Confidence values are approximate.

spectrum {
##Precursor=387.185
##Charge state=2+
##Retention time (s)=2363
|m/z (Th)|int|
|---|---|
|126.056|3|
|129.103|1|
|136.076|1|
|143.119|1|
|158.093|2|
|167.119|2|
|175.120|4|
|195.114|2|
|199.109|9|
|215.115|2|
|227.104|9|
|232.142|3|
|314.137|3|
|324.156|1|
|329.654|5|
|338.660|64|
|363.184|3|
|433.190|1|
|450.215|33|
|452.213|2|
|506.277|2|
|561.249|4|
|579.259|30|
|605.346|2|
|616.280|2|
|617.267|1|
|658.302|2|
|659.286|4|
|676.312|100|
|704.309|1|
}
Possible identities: {"PPESMGR": "99%"}
PTMs: none
Calculated mass: 772.3538 Da
Explained intensity: 94%
Residues the ladder does not order: none
Fragment matches:
* 158.09 = y1-NH3
* 167.12 = a2
* 175.12 = y1
* 195.11 = b2
* 199.11 = int(PE-CO)
* 215.12 = y2-NH3
* 227.10 = int(PE)
* 232.14 = y2
* 314.14 = int(PES)
* 324.16 = b3
* 329.65 = y6-H2O^2+
* 338.66 = y6^2+
* 363.18 = y3
* 433.19 = y4-NH3
* 450.22 = y4
* 561.25 = y5-H2O
* 579.26 = y5
* 658.30 = y6-H2O
* 659.29 = y6-NH3
* 676.31 = y6

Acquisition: Sample: Homo sapiens. Fragmented by HCD.